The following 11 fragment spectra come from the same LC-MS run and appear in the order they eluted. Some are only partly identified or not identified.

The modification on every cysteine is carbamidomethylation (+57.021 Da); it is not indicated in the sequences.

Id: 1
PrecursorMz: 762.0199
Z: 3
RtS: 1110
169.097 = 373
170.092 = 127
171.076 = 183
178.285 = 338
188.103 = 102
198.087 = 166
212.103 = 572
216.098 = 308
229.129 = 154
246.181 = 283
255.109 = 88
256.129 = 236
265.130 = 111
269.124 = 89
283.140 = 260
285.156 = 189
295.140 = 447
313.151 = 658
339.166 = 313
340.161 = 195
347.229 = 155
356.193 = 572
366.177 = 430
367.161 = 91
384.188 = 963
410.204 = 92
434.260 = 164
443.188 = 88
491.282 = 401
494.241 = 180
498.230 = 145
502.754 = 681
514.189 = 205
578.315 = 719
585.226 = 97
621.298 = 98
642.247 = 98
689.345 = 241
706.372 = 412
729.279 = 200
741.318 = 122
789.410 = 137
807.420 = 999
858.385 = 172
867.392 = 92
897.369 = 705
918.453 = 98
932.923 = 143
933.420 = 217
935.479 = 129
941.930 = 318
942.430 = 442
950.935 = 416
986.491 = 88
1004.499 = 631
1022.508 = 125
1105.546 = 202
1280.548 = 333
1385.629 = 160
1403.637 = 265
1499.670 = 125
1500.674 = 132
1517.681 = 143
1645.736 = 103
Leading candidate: unidentified
Observed mass: 2283.038 Da

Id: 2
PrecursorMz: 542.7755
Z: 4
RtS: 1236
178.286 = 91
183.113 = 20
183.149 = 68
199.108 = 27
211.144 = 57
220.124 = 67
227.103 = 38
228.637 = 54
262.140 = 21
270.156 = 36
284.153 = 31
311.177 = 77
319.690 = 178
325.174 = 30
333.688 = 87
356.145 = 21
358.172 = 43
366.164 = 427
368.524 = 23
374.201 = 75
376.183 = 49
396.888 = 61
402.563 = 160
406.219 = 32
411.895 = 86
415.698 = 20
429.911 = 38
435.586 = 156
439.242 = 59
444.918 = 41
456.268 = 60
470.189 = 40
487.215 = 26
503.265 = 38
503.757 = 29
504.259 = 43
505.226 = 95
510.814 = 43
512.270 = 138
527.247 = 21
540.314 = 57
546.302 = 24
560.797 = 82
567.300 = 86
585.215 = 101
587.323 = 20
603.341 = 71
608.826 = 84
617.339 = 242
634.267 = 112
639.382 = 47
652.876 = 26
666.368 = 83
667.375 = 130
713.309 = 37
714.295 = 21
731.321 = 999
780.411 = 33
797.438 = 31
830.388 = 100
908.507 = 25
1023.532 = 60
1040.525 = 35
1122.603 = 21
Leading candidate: unknown
Observed mass: 2167.073 Da

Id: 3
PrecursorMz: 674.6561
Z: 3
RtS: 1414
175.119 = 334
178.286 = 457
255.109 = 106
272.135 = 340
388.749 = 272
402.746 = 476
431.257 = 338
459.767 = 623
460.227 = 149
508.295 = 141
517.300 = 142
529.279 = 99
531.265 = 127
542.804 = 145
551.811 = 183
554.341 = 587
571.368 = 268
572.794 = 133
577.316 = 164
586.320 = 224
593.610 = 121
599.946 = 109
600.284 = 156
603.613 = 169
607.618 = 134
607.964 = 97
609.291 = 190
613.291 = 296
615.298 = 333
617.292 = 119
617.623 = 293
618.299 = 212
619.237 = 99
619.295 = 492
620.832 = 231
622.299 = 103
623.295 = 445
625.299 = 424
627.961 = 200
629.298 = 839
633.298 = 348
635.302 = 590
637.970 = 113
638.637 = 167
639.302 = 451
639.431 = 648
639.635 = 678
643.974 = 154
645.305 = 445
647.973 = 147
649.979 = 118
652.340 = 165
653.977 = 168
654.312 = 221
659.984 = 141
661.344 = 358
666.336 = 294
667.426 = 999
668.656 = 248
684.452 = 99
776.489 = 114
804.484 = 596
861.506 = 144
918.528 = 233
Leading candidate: no confident match
Observed mass: 2020.946 Da

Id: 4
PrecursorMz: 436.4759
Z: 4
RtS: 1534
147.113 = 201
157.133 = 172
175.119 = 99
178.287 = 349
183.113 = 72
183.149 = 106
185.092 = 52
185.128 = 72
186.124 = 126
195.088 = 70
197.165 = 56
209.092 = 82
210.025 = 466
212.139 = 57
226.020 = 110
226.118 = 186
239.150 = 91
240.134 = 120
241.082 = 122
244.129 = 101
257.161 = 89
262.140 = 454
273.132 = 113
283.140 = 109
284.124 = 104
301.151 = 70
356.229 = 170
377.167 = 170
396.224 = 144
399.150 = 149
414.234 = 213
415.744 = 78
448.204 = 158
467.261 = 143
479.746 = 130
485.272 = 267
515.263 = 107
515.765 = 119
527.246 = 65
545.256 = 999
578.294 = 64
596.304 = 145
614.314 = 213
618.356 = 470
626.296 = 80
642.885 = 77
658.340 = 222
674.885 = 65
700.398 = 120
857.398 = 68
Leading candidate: no peptide assigned
Observed mass: 1741.874 Da

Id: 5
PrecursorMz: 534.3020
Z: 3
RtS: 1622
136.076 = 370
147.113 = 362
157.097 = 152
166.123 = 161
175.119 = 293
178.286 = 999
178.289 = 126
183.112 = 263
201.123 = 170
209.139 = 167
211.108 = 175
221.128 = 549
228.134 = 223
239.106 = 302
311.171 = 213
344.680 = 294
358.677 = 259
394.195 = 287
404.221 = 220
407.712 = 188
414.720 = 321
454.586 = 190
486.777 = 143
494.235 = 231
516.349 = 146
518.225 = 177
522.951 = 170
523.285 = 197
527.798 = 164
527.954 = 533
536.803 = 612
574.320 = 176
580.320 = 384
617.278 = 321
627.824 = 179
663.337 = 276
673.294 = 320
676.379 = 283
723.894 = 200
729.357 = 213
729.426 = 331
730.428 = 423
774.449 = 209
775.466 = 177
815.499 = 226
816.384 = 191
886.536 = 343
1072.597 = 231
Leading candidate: none found
Observed mass: 1599.884 Da

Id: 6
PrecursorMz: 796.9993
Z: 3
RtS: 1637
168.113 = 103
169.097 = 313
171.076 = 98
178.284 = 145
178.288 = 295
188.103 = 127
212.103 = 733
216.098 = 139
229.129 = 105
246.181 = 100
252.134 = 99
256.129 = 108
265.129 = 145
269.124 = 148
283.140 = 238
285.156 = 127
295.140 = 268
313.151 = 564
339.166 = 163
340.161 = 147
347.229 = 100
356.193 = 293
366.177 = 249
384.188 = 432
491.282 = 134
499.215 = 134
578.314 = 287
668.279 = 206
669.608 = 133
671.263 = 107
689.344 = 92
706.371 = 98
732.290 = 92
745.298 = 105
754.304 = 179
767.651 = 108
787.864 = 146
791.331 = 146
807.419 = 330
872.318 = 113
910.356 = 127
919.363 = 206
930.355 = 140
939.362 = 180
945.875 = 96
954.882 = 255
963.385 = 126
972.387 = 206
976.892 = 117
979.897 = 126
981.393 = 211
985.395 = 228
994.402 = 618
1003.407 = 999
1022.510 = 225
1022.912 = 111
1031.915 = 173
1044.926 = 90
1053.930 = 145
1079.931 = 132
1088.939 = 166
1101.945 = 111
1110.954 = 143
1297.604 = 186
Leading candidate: unassigned
Observed mass: 2387.976 Da

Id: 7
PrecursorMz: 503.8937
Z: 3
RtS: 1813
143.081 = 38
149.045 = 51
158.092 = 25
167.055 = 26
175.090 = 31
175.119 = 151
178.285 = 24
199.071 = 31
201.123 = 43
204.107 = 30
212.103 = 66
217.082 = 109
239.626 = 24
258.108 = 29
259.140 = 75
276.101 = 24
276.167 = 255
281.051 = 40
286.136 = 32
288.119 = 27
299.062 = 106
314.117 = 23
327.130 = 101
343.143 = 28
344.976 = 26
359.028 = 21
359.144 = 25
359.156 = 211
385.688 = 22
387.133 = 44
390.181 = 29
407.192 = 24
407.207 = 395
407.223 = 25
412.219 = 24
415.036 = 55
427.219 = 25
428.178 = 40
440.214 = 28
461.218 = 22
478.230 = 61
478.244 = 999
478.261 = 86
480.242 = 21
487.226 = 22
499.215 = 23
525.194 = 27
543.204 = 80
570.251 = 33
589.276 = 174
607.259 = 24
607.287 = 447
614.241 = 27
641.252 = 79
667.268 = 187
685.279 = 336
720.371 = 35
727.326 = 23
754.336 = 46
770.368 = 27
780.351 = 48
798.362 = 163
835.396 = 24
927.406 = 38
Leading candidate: unidentified
Observed mass: 1508.659 Da

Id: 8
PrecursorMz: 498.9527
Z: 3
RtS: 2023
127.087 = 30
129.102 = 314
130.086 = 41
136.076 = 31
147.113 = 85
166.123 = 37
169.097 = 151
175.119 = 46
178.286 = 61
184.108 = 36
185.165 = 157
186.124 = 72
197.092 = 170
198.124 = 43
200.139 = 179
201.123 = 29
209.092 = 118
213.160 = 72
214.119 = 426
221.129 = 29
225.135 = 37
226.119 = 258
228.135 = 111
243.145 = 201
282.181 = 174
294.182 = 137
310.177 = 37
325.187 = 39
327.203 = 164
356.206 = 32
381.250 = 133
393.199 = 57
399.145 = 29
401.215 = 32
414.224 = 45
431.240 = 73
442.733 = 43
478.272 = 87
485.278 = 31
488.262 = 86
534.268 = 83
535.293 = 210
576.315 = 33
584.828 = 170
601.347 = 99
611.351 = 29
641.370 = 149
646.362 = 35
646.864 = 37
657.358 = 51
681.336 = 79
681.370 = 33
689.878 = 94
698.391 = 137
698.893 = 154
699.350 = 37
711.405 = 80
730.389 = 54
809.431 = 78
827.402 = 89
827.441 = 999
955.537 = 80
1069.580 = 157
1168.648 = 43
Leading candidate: no confident match
Observed mass: 1493.836 Da

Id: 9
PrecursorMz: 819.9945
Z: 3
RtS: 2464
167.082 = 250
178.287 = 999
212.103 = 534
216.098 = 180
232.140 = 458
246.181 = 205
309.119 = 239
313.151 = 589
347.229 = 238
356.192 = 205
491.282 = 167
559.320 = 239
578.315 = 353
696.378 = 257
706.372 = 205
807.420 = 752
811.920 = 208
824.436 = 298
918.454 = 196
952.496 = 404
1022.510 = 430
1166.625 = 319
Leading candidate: unassigned
Observed mass: 2456.962 Da

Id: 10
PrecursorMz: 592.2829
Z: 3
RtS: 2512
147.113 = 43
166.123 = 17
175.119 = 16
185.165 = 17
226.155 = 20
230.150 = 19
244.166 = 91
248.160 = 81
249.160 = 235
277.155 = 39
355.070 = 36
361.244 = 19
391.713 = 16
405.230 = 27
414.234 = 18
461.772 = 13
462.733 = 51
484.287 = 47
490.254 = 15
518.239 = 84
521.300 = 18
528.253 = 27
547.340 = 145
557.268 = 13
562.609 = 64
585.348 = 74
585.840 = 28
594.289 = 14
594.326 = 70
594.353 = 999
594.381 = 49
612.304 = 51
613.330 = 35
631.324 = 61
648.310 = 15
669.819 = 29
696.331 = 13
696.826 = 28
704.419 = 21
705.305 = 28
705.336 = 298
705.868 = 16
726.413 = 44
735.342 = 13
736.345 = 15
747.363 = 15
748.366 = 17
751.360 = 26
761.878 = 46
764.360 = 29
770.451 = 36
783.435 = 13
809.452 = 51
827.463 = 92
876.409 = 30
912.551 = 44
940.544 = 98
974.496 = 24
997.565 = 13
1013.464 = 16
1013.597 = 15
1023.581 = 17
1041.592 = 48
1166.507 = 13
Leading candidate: HTAIDGGTFQNEITDR (confidence 0.50)
Observed mass: 1773.827 Da
Fragment ions: {"175.12": "y_1 +R", "747.36": "y_6", "405.23": "b_4-H2O", "735.34": "b_8-H2O"}

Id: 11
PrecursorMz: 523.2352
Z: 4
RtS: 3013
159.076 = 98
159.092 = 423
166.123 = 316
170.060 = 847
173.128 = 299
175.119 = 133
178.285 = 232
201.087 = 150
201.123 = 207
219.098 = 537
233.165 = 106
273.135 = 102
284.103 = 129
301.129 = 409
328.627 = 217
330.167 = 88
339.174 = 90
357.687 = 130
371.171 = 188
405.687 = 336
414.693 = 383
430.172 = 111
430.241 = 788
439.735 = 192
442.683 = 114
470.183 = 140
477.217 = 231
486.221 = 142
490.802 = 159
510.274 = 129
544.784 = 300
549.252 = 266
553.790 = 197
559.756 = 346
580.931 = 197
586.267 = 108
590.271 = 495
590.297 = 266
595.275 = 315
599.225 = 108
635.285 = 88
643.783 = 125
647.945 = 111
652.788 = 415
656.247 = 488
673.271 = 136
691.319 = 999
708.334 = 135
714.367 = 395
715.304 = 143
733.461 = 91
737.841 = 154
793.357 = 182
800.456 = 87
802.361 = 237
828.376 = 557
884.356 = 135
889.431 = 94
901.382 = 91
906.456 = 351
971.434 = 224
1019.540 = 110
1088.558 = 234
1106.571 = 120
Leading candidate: unidentified
Observed mass: 2088.912 Da

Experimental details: Origin (species): Escherichia coli. Anti-FLAG pulldown with TEV elution; sulfo-SDA crosslinking (50-1000 µM) with UV stimulation at 365 nm; LysC/trypsin digestion; Superdex peptide SEC fractionation; nanoLC on 50 cm EASY-Spray C18; Orbitrap Fusion Lumos DDA with HCD; xiSEARCH. Conditions of this sample: run type: fraction series; strain: K12; material: affinity pull-down eluate from cell lysate; genotype: SPA-tagged nusG; treatment: anti-FLAG pull-down, bait NusG; extract: sulfo-SDA crosslinked tryptic peptides, peptide size exclusion fraction; fraction: SEC fraction 10. Digestion of the proteins employed trypsin. The instrument was Orbitrap Fusion Lumos.